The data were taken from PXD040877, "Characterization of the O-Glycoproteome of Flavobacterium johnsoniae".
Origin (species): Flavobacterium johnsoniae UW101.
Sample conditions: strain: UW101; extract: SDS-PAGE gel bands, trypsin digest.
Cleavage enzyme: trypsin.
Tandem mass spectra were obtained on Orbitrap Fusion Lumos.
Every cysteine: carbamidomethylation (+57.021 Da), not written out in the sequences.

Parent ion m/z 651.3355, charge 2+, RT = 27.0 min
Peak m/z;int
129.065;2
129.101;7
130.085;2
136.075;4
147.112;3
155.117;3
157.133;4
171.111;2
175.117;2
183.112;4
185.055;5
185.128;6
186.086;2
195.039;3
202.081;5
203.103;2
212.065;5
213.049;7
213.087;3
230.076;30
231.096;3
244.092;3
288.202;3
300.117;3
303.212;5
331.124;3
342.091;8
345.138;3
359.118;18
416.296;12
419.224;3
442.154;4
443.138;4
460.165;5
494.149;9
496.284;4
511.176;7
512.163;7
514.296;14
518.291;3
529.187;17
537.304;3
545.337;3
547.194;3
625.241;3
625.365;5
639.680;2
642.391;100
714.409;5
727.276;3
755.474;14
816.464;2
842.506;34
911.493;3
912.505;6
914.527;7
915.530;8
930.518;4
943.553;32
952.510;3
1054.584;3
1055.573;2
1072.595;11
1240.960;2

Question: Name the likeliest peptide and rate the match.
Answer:
- DNETSIPEIRK	0.99

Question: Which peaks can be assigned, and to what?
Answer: [(129.10, "y1-H2O"), (130.09, "y1-NH3"), (147.11, "y1"), (202.08, "a2"), (203.10, "internal ET-CO"), (212.07, "b2-H2O"), (213.05, "b2-NH3"), (213.09, "internal ET-H2O"), (230.08, "b2"), (231.10, "internal ET"), (244.09, "internal NE"), (303.21, "y2"), (331.12, "a3"), (342.09, "b3-NH3"), (345.14, "internal NET"), (359.12, "b3"), (416.30, "y3"), (442.15, "b4-H2O"), (443.14, "b4-NH3"), (460.17, "b4"), (496.28, "internal PEIR"), (529.19, "b5-H2O"), (545.34, "y4"), (547.19, "b5"), (625.37, "y5-NH3"), (642.39, "y5"), (755.47, "y6"), (842.51, "y7"), (943.55, "y8"), (1054.58, "y9-H2O"), (1055.57, "y9-NH3"), (1072.60, "y9")]

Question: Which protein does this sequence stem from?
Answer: asparagine synthase (glutamine-hydrolyzing) (Fjoh_2251, A5FHN9), residues 204 to 214.

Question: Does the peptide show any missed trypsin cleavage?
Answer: 1 skipped, after R10.

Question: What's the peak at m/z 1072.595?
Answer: m/z 1072.595 is assigned as y9, that is, the last 9 residues (ETSIPEIRK), charge 1+.